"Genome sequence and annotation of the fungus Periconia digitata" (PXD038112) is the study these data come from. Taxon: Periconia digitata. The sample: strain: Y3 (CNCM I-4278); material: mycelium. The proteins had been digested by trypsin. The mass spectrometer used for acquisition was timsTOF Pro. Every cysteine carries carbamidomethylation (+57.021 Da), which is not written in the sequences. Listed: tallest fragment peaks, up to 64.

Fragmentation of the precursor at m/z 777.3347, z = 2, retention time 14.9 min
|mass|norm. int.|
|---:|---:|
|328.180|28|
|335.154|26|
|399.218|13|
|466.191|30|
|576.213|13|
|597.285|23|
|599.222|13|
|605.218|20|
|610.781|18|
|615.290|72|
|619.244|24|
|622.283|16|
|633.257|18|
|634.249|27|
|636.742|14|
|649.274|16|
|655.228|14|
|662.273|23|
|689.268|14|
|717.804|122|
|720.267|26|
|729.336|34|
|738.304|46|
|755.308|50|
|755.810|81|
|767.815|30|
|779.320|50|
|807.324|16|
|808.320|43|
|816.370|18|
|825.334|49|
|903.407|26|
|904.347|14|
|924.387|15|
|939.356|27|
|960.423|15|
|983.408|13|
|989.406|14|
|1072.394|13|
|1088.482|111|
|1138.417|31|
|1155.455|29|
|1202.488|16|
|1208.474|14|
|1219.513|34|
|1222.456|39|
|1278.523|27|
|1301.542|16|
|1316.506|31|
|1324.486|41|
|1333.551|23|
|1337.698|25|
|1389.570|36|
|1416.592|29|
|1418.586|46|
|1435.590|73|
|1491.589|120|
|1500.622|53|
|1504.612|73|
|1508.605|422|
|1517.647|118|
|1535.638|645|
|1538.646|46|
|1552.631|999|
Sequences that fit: {"IVDASENSSGQMNTT": "high"}
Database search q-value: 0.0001; Specificity: one end was not made by the enzyme; Residues whose order the peaks leave open: I1-D3, S5-E6
Peak identities: {"328.180": "b3", "335.154": "y3", "399.218": "b4", "466.191": "y4", "597.285": "b6-H2O", "615.290": "b6", "633.257": "y6-H2O", "634.249": "y6-NH3", "729.336": "b7", "738.304": "y7", "807.324": "y8-H2O", "808.320": "y8-NH3", "816.370": "b8", "825.334": "y8", "903.407": "b9", "960.423": "b10", "1088.482": "b11", "1138.417": "y11-NH3", "1155.455": "y11", "1202.488": "b12-NH3", "1208.474": "y12-H2O", "1219.513": "b12", "1324.486": "y13-NH3", "1333.551": "b13", "1416.592": "b14-H2O"}